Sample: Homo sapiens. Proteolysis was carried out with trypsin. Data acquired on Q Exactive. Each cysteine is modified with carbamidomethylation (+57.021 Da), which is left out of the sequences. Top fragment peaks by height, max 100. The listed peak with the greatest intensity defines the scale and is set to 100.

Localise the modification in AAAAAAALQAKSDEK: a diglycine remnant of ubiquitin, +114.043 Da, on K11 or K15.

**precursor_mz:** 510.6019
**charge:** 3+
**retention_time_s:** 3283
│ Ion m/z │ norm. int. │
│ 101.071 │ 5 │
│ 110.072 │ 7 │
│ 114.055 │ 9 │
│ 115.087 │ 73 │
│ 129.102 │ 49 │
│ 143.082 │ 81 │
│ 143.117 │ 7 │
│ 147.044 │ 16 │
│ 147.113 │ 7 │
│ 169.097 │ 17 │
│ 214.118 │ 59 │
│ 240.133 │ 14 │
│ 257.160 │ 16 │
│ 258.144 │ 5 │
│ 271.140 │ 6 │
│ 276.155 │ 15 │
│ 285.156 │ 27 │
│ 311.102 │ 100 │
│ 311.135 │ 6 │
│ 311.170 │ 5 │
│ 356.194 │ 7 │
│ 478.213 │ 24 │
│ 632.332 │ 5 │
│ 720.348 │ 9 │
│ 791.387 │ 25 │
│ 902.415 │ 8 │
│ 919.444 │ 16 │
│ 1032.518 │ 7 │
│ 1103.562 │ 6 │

So it is K11: AAAAAAALQAK(+114.04)SDEK. Putting the modification on K11 matches y1 at 147.113, y2 at 276.155 and y4 at 478.213; putting it on K15 does not.

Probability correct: 0.99
Peaks accounted for:
101.07	Q immonium
115.09	a2
129.10	y1-H2O
143.08	b2
147.11	y1
214.12	b3
257.16	a4
258.14	y2-H2O
276.16	y2
285.16	b4
356.19	b5
478.21	y4
720.35	y5
791.39	y6
902.42	y7-NH3
919.44	y7
1032.52	y8
1103.56	y9